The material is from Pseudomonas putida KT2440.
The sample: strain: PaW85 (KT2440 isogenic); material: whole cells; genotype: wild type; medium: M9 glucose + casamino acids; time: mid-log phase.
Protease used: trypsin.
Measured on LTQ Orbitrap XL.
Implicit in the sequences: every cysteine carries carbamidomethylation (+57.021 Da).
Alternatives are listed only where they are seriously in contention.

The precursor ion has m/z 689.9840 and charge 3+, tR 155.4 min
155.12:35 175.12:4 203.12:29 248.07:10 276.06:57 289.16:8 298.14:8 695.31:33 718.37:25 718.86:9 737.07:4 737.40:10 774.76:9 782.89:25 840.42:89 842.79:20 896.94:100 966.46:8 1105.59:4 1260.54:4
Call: DCLDELRAETGINYENR (99%)
PTMs: only the fixed ones; Molecular formula: C84H134N26O33S; Calculated mass: 2066.9327 Da; Mass error: -1.2 ppm; Matched intensity: 56%; Bonds covered: 8 of 16; Organism: Pseudomonas putida; Residues whose order the peaks leave open: D1-C2, L3-D4, L6-E9, T10-G11, N13-E15
Fragment matches: 896.94 (y15^2), 276.06 (b2), 695.31 (y5), 782.89 (y13^2), 718.37 (y12^2), 248.07 (a2), 289.16 (y2), 966.46 (y8), 175.12 (y1), 1260.54 (b11)